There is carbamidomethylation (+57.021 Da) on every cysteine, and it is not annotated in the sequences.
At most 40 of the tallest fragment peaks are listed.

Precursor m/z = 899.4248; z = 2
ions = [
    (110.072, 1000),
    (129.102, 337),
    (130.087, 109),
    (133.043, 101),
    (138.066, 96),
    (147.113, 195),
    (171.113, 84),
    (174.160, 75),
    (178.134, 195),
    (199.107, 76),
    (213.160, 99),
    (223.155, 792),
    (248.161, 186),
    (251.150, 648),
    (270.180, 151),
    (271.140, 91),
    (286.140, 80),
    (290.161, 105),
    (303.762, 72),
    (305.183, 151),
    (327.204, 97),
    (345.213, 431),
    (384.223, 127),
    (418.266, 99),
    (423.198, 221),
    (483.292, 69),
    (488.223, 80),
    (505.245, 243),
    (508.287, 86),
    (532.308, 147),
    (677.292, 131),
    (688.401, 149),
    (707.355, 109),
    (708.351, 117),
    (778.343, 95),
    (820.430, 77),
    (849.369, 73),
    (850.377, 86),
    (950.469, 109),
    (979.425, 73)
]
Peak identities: 147.113 [y1] | 248.161 [y2] | 345.213 [y3] | 505.245 [y4] | 677.292 [y6] | 778.343 [y7] | 849.369 [y8] | 251.150 [b2] | 423.198 [b4] | 820.430 [b8] | 129.102 [y1-H2O] | 130.087 [y1-NH3] | 327.204 [y3-H2O] | 290.161 [b3-H2O] | 223.155 [a2] | 171.113 [internal LG] | 199.107 [internal PT] | 286.140 [internal LGD] | 110.072 [Imm-H] | 133.043 [Imm-C(cam)]
Best match: HLGDLGNIEATGDCPTK (high, 99%)
Mods: only the fixed ones; Explained intensity: 70%; Bond coverage: 10 of 16; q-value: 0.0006; Protein match: Superoxide dismutase [Cu-Zn] (Sod1, P61851); Residues: 79-95; Organism: Drosophila melanogaster

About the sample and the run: The biological source of the sample is Drosophila melanogaster. Protease used: trypsin. MS instrument: Q Exactive | fragmentation: HCD.